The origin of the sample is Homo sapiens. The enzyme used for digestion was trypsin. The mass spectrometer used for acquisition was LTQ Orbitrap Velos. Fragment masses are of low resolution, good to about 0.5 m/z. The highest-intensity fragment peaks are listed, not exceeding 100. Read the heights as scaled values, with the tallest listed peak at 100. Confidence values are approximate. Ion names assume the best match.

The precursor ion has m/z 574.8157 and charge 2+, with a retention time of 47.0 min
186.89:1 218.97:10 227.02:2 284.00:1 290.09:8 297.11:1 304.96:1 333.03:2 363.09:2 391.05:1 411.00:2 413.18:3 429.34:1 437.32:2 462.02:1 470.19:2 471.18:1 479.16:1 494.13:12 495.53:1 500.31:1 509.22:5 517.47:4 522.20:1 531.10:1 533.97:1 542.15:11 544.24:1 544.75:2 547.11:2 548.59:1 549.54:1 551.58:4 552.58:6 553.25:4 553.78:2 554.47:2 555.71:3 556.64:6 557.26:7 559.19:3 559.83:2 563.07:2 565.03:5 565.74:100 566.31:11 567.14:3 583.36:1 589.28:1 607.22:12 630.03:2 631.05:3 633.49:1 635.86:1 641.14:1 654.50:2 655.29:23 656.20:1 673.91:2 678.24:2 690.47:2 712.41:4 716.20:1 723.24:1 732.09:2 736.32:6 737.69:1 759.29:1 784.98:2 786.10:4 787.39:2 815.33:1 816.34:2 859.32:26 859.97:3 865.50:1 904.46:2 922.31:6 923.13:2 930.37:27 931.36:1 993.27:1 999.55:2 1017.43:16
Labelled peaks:
y2 +SL: 218.97
y3 +A: 290.09
y5 +GF: 494.13
y6 +L: 607.22
y7 +E: 736.32
y9 +GE: 922.31
b2 +IL: 227.02
b4 +GE: 413.18
b5 +E: 542.15
b6 +L: 655.29
b7 +G: 712.41
b8 +F: 859.32
b9 +A: 930.37
b10 +S: 1017.43
precursor-18(2+): 565.74
b6 iso1: 656.20
y9 iso1: 923.13
b9 iso1: 931.36
Rank 1: ILGEELGFASL [0.99]
Chemical formula: C53H85N11O17 | Bonds covered: 8 of 10 | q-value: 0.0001 | Residues whose order the peaks leave open: G3-E4